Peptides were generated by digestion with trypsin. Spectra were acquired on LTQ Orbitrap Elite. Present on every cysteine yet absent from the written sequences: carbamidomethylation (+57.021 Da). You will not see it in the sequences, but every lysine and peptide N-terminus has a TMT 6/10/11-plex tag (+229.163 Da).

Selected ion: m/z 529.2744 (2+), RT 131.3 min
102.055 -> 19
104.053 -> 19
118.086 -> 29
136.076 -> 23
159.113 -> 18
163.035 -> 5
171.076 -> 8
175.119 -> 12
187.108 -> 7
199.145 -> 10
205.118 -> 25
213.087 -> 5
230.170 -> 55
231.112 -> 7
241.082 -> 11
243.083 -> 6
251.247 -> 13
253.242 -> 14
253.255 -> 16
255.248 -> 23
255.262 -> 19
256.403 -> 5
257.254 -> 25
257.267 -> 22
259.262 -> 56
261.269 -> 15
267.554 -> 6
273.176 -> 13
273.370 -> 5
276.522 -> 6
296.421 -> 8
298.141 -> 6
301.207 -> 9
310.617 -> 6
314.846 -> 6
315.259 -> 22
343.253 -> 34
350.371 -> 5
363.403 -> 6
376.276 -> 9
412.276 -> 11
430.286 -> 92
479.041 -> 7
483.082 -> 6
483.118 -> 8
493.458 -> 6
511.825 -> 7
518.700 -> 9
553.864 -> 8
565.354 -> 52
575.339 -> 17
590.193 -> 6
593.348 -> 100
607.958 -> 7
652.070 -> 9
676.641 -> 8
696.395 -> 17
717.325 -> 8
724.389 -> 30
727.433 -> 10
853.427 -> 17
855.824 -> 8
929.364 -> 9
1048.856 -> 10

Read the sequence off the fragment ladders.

The precursor's neutral mass is 1056.534 Da, given m/z 529.2744 and charge 2+.

b series read N-terminus first; origin at a proton (1.007):
b1 343.253: +342.246 = L/I with the terminal +229.16
b2 430.286: +87.033 = S
b3 593.348: +163.062 = Y
b4 724.389: +131.041 = M
b5 853.427: +129.038 = E
Delta (MH+ - H2O - last b): 186.10 = possibly S + V (order not shown)

What the steps support is LSYME{186.10}; they leave the rest open. Leu and Ile weigh the same, so both are written L.

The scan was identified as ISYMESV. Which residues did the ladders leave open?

The gap of 186.10 is SV, calculated 186.100.
The peptide's calculated mass is 1056.536 Da.

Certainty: 99%
What each peak is:
118.086 → y1
205.118 → y2
343.253 → b1
430.286 → b2
593.348 → b3
724.389 → b4
853.427 → b5
187.108 → y2-H2O
412.276 → b2-H2O
575.339 → b3-H2O
315.259 → a1
565.354 → a3
696.395 → a4
102.055 → imm(E)
104.053 → imm(M)
136.076 → imm(Y)
230.170 → cleaved tag